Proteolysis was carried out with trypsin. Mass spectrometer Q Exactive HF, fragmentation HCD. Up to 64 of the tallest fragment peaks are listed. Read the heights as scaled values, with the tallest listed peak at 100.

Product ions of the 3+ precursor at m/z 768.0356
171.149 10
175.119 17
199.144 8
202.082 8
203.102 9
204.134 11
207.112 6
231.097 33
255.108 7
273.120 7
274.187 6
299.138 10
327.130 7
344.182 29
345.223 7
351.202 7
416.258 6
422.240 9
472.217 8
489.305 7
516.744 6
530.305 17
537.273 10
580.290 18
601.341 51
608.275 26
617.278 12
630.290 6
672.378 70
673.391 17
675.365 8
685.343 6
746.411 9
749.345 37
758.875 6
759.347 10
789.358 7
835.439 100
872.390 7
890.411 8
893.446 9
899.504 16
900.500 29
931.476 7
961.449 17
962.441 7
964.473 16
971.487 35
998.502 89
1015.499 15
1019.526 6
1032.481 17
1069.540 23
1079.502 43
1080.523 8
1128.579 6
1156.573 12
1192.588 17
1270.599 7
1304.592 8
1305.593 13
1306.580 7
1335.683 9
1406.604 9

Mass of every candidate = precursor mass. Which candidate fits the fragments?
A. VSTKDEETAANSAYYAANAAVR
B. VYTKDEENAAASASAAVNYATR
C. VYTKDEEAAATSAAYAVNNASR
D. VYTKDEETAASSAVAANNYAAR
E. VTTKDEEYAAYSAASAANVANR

A
The b and y ion matches total 18 for A, 1 for B, 1 for C, 1 for D and 1 for E.

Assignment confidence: near certain
Peaks accounted for: 175.119 y1 +R, 274.187 y2 +V, 345.223 y3 +A, 530.305 y5 +NA, 601.341 y6 +A, 672.378 y7 +A, 835.439 y8 +Y, 998.502 y9 +Y, 1069.540 y10 +A, 1156.573 y11 +S, 1270.599 y12 +N, 789.358 b7, 890.411 b8 +T, 961.449 b9 +A, 1032.481 b10 +A, 516.744 b10++, 617.278 b12++ +NS, 1304.592 b13 +A, 872.390 b8-H2O, 472.217 b9-H2O++, 608.275 b12-H2O++, 202.082 NS internal, 255.108 ANS-H2O internal, 273.120 ANS internal
Looks chimeric with: TELIDAM(+15.99)AADAGITK [z=2] - 231.097 b2, 344.182 b3, 489.305 y5, 675.365 y7, 964.473 y10, 1079.502 y11, 1192.588 y12